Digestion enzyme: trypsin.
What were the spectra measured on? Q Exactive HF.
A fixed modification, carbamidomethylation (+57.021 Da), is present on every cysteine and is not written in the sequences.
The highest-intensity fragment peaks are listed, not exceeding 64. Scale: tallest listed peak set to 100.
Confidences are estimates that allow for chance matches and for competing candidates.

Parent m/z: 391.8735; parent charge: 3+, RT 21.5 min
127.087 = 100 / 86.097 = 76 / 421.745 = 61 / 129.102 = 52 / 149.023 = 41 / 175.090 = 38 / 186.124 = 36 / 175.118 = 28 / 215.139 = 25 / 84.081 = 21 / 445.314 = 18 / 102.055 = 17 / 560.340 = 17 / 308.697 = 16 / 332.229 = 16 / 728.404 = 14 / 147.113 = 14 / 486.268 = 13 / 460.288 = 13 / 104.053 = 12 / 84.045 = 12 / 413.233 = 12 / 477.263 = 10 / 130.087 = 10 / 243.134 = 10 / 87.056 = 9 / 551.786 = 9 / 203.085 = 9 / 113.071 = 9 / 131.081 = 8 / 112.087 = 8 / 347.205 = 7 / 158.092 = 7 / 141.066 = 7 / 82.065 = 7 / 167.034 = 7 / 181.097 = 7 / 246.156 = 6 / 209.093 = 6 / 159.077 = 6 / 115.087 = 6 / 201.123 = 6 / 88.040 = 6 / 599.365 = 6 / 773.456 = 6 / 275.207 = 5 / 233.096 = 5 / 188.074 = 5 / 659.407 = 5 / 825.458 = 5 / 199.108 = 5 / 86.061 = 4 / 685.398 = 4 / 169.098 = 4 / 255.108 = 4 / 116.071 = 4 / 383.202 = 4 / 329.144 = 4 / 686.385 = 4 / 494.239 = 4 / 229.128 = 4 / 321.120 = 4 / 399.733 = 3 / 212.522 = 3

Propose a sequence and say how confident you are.
AMEPERLTAR - 0.99

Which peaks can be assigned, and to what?
mz,ion
175.118,y(1)
246.156,y(2)
347.205,y(3)
460.288,y(4)
308.697,y(5)²⁺
421.745,y(7)²⁺
486.268,y(8)²⁺
551.786,y(9)²⁺
203.085,b(2)
158.092,y(1)-NH3
229.128,y(2)-NH3
599.365,y(5)-NH3
728.404,y(6)-NH3
825.458,y(7)-NH3
413.233,y(7)-NH3²⁺
477.263,y(8)-H2O²⁺
175.090,a(2)
383.202,int(PER)
84.045,immonium E-H2O
86.097,immonium L/I
102.055,immonium E
104.053,immonium M
112.087,immonium R-NH3

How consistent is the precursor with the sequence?
Error in ppm: +1.3 (calculated m/z 391.8730).

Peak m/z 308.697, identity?
Peak m/z 308.697 -> y(5)²⁺: the last 5 residues (RLTAR), charge 2+.